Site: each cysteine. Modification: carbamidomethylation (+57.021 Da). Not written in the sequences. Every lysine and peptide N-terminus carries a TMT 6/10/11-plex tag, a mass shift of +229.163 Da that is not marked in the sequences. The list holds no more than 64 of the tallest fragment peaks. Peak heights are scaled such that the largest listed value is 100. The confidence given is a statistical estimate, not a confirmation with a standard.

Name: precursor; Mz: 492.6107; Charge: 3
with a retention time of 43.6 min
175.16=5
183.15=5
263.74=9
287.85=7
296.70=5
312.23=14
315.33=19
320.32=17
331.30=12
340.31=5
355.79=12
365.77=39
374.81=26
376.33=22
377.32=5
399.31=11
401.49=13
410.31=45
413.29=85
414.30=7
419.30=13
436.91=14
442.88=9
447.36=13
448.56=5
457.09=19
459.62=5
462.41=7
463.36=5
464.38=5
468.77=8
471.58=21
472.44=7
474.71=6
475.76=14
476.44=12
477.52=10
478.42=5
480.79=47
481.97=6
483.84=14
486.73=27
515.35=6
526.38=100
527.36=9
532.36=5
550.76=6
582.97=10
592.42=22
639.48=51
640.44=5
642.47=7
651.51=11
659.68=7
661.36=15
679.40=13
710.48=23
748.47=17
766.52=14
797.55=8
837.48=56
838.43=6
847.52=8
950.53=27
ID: FSQSSALITHR
Chance of being right: 0.99
PTMs: only the fixed ones
Calculated monoisotopic mass: 1474.8095 Da
Precursor mass error: +0.5 ppm
Bonds covered: 9 of 10
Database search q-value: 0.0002
Taxon: Homo sapiens
Neutral mass: 1474.810 Da
Stretches of unproven order: S2-Q3
Interpreted peaks: 175.16 (y1) | 312.23 (y2) | 413.29 (y3) | 526.38 (y4) | 263.74 (y4++) | 639.48 (y5) | 320.32 (y5++) | 710.48 (y6) | 355.79 (y6++) | 797.55 (y7) | 399.31 (y7++) | 442.88 (y8++) | 377.32 (b1) | 592.42 (b3) | 679.40 (b4) | 766.52 (b5) | 837.48 (b6) | 419.30 (b6++) | 950.53 (b7) | 475.76 (b7++) | 532.36 (b8++) | 582.97 (b9++) | 651.51 (b10++) | 661.36 (b4-H2O) | 748.47 (b5-H2O) | 374.81 (b5-H2O++) | 410.31 (b6-H2O++) | 642.47 (b10-H2O++) | 486.73 (precursor-H2O+++) | 414.30 (y3 iso1) | 527.36 (y4 iso1) | 640.44 (y5 iso1) | 838.43 (b6 iso1)

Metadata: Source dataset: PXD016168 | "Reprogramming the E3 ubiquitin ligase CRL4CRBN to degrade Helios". The sample was taken from Homo sapiens. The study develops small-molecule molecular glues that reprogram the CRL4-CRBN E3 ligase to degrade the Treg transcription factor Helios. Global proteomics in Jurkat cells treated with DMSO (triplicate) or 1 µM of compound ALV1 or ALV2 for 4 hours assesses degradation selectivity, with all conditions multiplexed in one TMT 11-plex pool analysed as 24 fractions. Sample conditions: run type: fraction series; strain: Jurkat; material: cells; health: T-cell acute lymphoblastic leukemia cell line; time: 4 hours; tmt channels: vehicle (DMSO) x3, ALV1 1 µM, ALV2 1 µM; fraction: 22. The digest was prepared with trypsin. Instrument: Orbitrap Fusion Lumos, CID. MS2 resolution: low (0.5 m/z tolerance).